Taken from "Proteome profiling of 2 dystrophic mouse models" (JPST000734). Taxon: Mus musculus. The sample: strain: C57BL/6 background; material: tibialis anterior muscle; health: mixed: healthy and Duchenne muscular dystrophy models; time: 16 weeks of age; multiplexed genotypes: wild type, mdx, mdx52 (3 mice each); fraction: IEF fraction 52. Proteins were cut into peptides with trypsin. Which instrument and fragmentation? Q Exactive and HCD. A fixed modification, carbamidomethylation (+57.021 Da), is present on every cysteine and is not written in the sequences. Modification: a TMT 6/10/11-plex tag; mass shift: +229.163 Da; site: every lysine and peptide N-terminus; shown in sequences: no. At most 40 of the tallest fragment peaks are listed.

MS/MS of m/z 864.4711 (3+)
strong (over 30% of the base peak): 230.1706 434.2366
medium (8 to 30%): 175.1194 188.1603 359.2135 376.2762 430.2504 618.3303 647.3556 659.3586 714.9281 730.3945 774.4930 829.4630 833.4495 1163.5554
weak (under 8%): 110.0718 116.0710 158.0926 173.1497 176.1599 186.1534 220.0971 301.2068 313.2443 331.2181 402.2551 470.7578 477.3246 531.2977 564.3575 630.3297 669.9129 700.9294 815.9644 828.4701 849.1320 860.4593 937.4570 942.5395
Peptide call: unassigned
Precursor neutral mass: 2590.391 Da